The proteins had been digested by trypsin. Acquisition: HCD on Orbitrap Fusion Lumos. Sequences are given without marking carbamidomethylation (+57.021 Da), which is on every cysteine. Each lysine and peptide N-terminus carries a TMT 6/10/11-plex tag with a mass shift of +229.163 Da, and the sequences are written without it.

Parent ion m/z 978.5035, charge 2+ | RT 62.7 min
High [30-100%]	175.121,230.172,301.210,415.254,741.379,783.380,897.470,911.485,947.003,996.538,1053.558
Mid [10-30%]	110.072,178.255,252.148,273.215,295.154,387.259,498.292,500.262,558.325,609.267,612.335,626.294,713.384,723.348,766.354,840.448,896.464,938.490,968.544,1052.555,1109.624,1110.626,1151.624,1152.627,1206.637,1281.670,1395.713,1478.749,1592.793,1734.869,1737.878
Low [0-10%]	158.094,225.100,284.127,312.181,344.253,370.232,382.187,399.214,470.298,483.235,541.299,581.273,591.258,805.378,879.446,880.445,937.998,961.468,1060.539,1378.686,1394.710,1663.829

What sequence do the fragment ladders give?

With m/z 978.5035 and charge 2+, the precursor has a neutral mass of 1954.992 Da.

y series, C-terminal end first, starting from the mass of water plus a proton (19.018):
y1 175.121: +156.103 = R
y2 312.181: +137.060 = H
y3 399.214: +87.033 = S
y4 500.262: +101.048 = T
y 783.380: +283.118 = a mass that would fit P + W
y 896.464: +113.084 = L/I
y 1052.555: +156.091 = a mass that would fit R, or G + V
y 1151.624: +99.069 = V
y 1394.710: +243.086 = a mass that would fit D + Q, or E + N, or G + W
Interval from the last y ion to the full peptide (MH+): 561.29 = an unresolved gap

b ladder as read from the N-terminus, with a proton (1.007) as the base:
b1 301.210: +300.203 = A with the terminal +229.16
b2 415.254: +114.044 = N
b 805.378: +390.124 = an unresolved gap
b 961.468: +156.090 = a mass that would fit R, or G + V
b 1060.539: +99.071 = V

Across the two ladders, b 415.254 to the complement of y 1394.710: 147.04 = M(+15.99)
Across the two ladders, b 961.468 to the complement of y 1052.555: 57.02 = G

From these steps alone: ANM(ox){243.086}VGVL{283.118}TSHR. I and L are not distinguished.

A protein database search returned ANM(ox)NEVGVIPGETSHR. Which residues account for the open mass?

NE weighs 243.086, for the gap of 243.086.
PGE weighs 283.117, for the gap of 283.118.
Its calculated mass is 1954.973 Da, and the precursor gives 1954.992.

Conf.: 0.99
Marked peaks:
110.07  Imm-H
158.09  y1-NH3
175.12  y1
230.17  intact tag
273.22  a1
284.13  int(PGE)
295.15  y2-NH3
301.21  b1
312.18  y2
382.19  y3-NH3
387.26  a2
399.21  y3
415.25  b2
483.24  y4-NH3
498.29  b3-CH4SO
500.26  y4
609.27  int(PGETSH)
612.34  b4-CH4SO
741.38  b5-CH4SO
766.35  y7-NH3
783.38  y7
805.38  b5
840.45  b6-CH4SO
879.45  y8-NH3
896.46  y8
897.47  b7-CH4SO
961.47  b7
996.54  b8-CH4SO
1052.56  y10
1060.54  b8
1109.62  b9-CH4SO
1151.62  y11
1394.71  y13